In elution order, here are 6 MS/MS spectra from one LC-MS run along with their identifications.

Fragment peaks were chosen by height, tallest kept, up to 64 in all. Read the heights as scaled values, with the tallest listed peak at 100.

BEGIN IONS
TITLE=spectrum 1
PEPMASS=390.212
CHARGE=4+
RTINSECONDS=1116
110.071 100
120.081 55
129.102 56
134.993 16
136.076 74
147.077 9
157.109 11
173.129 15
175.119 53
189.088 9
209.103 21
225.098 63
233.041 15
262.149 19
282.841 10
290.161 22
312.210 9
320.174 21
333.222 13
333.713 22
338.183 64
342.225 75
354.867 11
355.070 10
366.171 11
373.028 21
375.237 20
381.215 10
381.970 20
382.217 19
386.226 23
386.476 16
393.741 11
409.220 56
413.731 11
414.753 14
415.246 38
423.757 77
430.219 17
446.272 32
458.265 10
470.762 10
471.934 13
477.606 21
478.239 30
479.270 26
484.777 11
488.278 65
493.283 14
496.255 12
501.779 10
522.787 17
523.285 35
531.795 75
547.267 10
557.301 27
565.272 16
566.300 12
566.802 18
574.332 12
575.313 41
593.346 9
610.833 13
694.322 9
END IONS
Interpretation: HSLASSEYPVRRR
Chance of being right: 0.99
Matched peaks: 175.119 = y1 | 342.225 = y5++ | 423.757 = y6++ | 282.841 = y6+++ | 488.278 = y7++ | 531.795 = y8++ | 354.867 = y8+++ | 575.313 = y9++ | 610.833 = y10++ | 225.098 = b2 | 338.183 = b3 | 409.220 = b4 | 496.255 = b5 | 157.109 = y1-H2O | 333.713 = y5-NH3++ | 415.246 = y6-NH3++ | 479.270 = y7-H2O++ | 522.787 = y8-H2O++ | 523.285 = y8-NH3++ | 566.300 = y9-H2O++ | 566.802 = y9-NH3++ | 320.174 = b3-H2O | 478.239 = b5-H2O | 565.272 = b6-H2O | 694.322 = b7-H2O | 110.071 = Imm-H | 136.076 = Imm-Y

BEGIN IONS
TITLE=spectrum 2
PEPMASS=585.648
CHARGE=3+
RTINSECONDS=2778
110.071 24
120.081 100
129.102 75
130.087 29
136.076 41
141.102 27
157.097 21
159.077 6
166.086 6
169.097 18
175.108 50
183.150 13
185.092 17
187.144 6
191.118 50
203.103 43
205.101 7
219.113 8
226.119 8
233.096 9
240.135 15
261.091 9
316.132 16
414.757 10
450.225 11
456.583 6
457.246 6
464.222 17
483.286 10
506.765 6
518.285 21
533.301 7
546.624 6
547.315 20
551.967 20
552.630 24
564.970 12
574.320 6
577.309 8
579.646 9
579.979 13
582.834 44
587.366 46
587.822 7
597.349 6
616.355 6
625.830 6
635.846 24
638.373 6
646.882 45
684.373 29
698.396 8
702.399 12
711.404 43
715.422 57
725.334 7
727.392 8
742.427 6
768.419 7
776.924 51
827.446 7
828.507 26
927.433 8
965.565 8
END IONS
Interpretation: TTMEKAGAHLQGGAKRV
Chance of being right: 0.99
Matched peaks: 587.366 = y6 | 715.422 = y7 | 828.507 = y8 | 414.757 = y8++ | 965.565 = y9 | 483.286 = y9++ | 547.315 = y11++ | 582.834 = y12++ | 646.882 = y13++ | 711.404 = y14++ | 776.924 = y15++ | 518.285 = y15+++ | 827.446 = y16++ | 551.967 = y16+++ | 203.103 = b2 | 927.433 = b9 | 464.222 = b9++ | 698.396 = y7-NH3 | 574.320 = y12-NH3++ | 638.373 = y13-NH3++ | 702.399 = y14-H2O++ | 185.092 = b2-H2O | 316.132 = b3-H2O | 175.108 = a2 | 579.646 = prec-H2O+++ | 579.979 = prec-NH3+++ | 205.101 = internal TM-CO | 233.096 = internal TM | 261.091 = internal ME | 110.071 = Imm-H

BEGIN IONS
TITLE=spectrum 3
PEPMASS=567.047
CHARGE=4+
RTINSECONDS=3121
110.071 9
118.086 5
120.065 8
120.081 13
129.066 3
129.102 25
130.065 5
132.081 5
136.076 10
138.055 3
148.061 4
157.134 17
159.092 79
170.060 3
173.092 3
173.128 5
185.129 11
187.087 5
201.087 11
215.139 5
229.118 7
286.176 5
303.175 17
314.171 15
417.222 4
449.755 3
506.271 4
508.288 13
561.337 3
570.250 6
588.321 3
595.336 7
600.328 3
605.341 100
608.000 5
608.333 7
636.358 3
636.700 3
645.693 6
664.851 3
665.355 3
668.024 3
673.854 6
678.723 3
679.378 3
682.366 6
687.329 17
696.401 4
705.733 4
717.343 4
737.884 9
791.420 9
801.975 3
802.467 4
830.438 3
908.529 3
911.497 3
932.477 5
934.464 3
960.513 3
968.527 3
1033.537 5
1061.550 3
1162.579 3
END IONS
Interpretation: ALTEKSKAMTGVEQWPYRAV
Chance of being right: 0.90
Matched peaks: 118.086 = y1 | 508.288 = y4 | 605.341 = y5 | 303.175 = y5++ | 791.420 = y6 | 185.129 = b2 | 286.176 = b3 | 960.513 = b9 | 673.854 = b13++ | 737.884 = b14++ | 600.328 = b12-H2O++ | 664.851 = b13-H2O++ | 157.134 = a2 | 215.139 = internal LT | 229.118 = internal VE | 417.222 = internal PYR | 136.076 = Imm-Y | 159.092 = Imm-W | 665.355 = b13-H2O++ isotope

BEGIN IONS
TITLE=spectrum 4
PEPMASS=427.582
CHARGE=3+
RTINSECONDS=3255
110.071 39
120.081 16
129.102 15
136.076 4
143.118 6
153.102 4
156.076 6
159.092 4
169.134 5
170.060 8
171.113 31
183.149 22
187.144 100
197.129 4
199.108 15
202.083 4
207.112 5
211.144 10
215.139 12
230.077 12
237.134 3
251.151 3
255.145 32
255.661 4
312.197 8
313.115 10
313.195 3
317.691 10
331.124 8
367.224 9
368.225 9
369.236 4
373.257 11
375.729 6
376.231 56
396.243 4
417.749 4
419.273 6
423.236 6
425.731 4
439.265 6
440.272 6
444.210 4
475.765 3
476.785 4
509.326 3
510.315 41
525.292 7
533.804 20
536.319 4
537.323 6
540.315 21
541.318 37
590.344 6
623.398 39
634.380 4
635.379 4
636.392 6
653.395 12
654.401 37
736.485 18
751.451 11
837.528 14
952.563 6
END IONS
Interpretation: TLNDTLLHRVV
Chance of being right: 0.99
Matched peaks: 373.257 = y3 | 510.315 = y4 | 255.661 = y4++ | 623.398 = y5 | 736.485 = y6 | 837.528 = y7 | 419.273 = y7++ | 952.563 = y8 | 476.785 = y8++ | 533.804 = y9++ | 590.344 = y10++ | 215.139 = b2 | 444.210 = b4 | 525.292 = y9-NH3++ | 197.129 = b2-H2O | 187.144 = a2 | 202.083 = internal ND-CO | 230.077 = internal ND | 251.151 = internal LH | 313.115 = internal NDT-H2O | 331.124 = internal NDT | 110.071 = Imm-H

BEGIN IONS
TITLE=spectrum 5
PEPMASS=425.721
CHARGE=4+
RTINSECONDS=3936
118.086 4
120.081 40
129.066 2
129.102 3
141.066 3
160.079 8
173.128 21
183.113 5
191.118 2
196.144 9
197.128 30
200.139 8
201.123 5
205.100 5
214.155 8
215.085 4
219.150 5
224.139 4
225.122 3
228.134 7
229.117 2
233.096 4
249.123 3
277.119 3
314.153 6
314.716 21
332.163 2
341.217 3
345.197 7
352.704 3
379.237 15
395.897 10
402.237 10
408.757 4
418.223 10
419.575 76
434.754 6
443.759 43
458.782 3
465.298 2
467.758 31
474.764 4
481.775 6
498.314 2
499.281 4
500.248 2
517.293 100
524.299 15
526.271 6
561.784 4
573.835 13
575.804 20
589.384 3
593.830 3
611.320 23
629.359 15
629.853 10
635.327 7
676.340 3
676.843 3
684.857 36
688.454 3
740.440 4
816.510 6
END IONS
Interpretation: MTVFACLMGRGMKRV
Chance of being right: 0.99
Matched peaks: 118.086 = y1 | 402.237 = y7++ | 467.758 = y8++ | 524.299 = y9++ | 575.804 = y10++ | 611.320 = y11++ | 684.857 = y12++ | 233.096 = b2 | 332.163 = b3 | 676.340 = y12-NH3++ | 215.085 = b2-H2O | 314.153 = b3-H2O | 205.100 = a2 | 120.081 = Imm-F | 676.843 = y12-NH3++ isotope

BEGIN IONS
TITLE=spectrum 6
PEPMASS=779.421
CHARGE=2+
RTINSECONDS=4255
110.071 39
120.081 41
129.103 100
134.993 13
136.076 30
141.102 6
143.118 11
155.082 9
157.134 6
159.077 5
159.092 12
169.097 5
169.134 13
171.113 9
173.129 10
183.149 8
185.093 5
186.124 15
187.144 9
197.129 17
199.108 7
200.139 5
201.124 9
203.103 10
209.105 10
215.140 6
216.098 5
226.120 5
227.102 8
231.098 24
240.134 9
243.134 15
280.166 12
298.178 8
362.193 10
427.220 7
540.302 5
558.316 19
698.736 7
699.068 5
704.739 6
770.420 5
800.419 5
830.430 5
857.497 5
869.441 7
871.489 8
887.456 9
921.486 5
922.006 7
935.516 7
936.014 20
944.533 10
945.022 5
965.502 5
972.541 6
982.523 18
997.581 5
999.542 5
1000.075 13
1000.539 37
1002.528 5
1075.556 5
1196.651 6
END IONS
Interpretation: GLGSELKDSIPVTEL
Chance of being right: 0.90
Matched peaks: 362.193 = y3 | 558.316 = y5 | 171.113 = b2 | 800.419 = b8 | 887.456 = b9 | 1000.539 = b10 | 1196.651 = b12 | 243.134 = y2-H2O | 540.302 = y5-H2O | 869.441 = b9-H2O | 982.523 = b10-H2O | 143.118 = a2 | 200.139 = a3 | 972.541 = a10 | 770.420 = prec-H2O++ | 280.166 = internal SIP-H2O | 298.178 = internal SIP | 427.220 = internal PVTE

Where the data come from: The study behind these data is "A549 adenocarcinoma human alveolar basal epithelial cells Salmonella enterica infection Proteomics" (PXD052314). The study covers Escherichia coli and Homo sapiens. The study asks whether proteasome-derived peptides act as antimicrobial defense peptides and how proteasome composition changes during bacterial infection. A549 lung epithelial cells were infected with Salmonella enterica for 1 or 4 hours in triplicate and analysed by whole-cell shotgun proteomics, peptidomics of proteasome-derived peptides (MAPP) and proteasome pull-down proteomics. Sample details: strain: A549; material: cells. The samples were not digested with a protease. Acquired on Orbitrap Exploris 480 with HCD.